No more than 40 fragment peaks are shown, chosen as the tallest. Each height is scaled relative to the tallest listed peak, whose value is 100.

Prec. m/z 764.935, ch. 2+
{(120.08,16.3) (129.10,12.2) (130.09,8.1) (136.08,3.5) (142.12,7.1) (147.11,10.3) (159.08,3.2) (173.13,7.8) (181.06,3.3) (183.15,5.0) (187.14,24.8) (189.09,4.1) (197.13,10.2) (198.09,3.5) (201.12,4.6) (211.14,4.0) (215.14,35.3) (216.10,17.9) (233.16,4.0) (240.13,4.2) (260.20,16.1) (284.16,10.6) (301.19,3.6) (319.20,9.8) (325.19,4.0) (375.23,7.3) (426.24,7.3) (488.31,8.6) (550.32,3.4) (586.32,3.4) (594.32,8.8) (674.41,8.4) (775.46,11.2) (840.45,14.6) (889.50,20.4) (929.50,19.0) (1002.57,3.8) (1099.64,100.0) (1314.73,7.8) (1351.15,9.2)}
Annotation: 129.10 = y1-H2O, 130.09 = y1-NH3, 147.11 = y1, 183.15 = int. PL-CO, 187.14 = a2, 189.09 = int. TS, 197.13 = b2-H2O, 198.09 = int. SQ-H2O, 211.14 = int. PL, 215.14 = b2, 216.10 = int. SQ, 260.20 = y2, 284.16 = b3-H2O, 325.19 = int. PLN, 375.23 = y3, 426.24 = int. SQPL, 488.31 = y4, 550.32 = y10(2+), 674.41 = y6, 775.46 = y7, 889.50 = y8, 1099.64 = y10, 1314.73 = y12
Plausible peptides:
1. LTSQPLNTSVLDLK 0.99
Matched intensity: 73%
Backbone bonds with an ion: 9 of 13
Order taken from the database: L1-T2, S3-Q4, P5-L6, S9-V10

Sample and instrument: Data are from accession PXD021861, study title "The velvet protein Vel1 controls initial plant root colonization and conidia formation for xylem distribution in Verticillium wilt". Source organism: Verticillium dahliae JR2. Sample details: strain: JR2; material: mycelium; medium: potato dextrose medium; time: 72 h growth; extract: GFP-Trap affinity pull-down. The proteins underwent trypsin digestion. Source instrument: Q Exactive HF. Fragment peaks have been charge-reduced to 1+ wherever their charge could be determined.